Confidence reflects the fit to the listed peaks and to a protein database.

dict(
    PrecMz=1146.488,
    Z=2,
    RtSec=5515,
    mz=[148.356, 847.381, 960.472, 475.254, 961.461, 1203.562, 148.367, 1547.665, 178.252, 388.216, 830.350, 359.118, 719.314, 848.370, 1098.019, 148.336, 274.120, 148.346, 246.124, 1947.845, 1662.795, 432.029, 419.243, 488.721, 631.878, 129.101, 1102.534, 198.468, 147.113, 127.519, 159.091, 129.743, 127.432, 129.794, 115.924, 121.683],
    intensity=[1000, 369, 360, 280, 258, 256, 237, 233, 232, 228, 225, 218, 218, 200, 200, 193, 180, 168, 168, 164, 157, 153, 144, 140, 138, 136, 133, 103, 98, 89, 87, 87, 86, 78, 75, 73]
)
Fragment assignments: {"147.11": "y1", "388.22": "y4", "475.25": "y5", "719.31": "y7", "847.38": "y8", "960.47": "y9", "1203.56": "y11", "1547.67": "y14", "274.12": "b2", "129.10": "y1-H2O", "830.35": "y8-NH3", "246.12": "a2", "359.12": "int(NDE)", "159.09": "immonium W"}
Match: SWNDELNDDGWIQDESGPSK
Confidence in the match: very likely, 90%
Modified residues: none; Calculated monoisotopic mass: 2290.9614 Da; Share of listed intensity explained: 43%; Backbone bonds with an ion: 9 of 19; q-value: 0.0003; Precursor neutral mass: 2290.961 Da

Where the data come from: Sample conditions: organism: Saccharomyces cerevisiae. For digestion, trypsin was used. Ions fragmented via HCD.